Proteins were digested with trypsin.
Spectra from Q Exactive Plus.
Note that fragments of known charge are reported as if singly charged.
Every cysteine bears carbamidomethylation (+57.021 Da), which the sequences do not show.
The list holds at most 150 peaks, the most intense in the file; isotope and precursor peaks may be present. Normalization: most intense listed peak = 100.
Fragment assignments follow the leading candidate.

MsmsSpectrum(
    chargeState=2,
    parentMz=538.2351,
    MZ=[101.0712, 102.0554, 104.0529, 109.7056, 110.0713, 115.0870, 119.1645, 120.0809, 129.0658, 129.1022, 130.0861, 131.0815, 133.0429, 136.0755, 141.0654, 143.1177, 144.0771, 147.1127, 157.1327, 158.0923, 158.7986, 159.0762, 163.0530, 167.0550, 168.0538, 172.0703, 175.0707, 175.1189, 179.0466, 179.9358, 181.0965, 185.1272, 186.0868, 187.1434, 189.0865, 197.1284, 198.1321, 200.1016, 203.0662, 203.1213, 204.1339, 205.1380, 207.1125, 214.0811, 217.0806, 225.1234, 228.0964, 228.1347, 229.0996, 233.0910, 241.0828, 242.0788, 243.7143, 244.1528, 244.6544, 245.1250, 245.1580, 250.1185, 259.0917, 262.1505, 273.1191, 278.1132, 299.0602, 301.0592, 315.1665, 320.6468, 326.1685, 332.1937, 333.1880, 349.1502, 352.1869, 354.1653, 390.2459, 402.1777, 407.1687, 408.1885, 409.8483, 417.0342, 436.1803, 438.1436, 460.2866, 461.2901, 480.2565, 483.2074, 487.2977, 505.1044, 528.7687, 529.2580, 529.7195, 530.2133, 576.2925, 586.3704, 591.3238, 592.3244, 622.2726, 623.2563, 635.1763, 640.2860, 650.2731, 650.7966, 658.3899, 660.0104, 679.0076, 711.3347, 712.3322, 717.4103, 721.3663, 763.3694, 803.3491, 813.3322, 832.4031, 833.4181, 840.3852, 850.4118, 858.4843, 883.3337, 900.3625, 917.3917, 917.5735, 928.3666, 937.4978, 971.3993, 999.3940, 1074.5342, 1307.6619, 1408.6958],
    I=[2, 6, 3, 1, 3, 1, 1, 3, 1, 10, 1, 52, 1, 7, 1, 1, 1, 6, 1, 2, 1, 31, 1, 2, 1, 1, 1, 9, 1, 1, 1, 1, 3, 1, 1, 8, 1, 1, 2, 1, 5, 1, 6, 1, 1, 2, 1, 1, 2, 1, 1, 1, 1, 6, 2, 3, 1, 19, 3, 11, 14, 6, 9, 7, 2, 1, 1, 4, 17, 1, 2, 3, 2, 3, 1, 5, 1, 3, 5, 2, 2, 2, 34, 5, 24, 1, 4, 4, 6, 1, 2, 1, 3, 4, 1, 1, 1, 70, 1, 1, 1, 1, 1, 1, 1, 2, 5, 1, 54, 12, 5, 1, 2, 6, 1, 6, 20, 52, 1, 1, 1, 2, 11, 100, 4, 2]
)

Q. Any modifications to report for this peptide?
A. Nope.

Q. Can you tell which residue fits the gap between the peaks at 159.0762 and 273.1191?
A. Gap of 114.0429 observed, consistent with residue mass 114.0429 for asparagine (N).

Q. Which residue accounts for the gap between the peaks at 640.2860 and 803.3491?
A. Gap of 163.0631 observed, consistent with residue mass 163.0633 for tyrosine (Y).

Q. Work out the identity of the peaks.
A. immonium F 120.0809, a2 131.0815, immonium C(cam) 133.0429, immonium Y 136.0755, b2-H2O 141.0654, y1-NH3 158.0923, b2 159.0762, y1 175.1189, AN internal 186.0868, a3 245.1250, NY-CO internal 250.1185, y2 262.1505, b3 273.1191, NY internal 278.1132, y5^2+ 320.6468, y3 333.1880, ANY internal 349.1502, y6^2+ 402.1777, a4 408.1885, b4 436.1803, NYC internal 438.1436, y4 480.2565, precursor-NH3^2+ 529.7195, y5-H2O 622.2726, y5-NH3 623.2563, y5 640.2860, y6 803.3491, b8-H2O 883.3337, y7-NH3 900.3625, y7 917.3917, y8-NH3 971.3993

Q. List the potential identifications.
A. SANYCFASR, 99%

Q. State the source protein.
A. Poly [ADP-ribose] polymerase 2 (PARP2, Q9UGN5), residues 470 to 478.

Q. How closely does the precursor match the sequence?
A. Theoretical m/z = 538.2349, thus error = +0.3 ppm.